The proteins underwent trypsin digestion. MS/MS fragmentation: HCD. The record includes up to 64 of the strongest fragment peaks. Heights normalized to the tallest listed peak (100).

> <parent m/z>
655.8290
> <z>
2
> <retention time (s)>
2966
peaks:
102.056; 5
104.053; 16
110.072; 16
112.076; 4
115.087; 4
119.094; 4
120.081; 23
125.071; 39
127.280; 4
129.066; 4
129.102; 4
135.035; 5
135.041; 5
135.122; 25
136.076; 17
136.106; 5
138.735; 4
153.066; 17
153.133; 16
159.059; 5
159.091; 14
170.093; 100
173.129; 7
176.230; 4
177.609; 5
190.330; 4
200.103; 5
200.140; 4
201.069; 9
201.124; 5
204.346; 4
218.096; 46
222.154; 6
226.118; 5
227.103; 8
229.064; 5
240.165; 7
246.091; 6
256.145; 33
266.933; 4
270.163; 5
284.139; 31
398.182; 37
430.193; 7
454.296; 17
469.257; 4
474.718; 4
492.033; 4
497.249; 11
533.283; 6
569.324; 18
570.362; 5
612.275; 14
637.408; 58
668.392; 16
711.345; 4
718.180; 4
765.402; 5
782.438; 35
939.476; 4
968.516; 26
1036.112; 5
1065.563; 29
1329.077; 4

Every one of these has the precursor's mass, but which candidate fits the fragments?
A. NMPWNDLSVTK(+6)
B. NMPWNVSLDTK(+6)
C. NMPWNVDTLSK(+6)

(C)
b and y ions with a match: 7 for A, 8 for B and 10 for C.

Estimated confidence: 99%
Explained peaks: y1 at 153.133, y2 at 240.165, y4 at 454.296, y5 at 569.324, y6 at 668.392, y7 at 782.438, y8 at 968.516, y9 at 1065.563, y9++ at 533.283, b2 at 246.091, y1-H2O at 135.122, y1-NH3 at 136.106, y2-H2O at 222.154, y7-NH3 at 765.402, b2-NH3 at 229.064, a2 at 218.096, int PWN at 398.182, int NVDT at 430.193, int PWNV at 497.249, int PWNVD at 612.275, imm. M at 104.053, imm. W at 159.091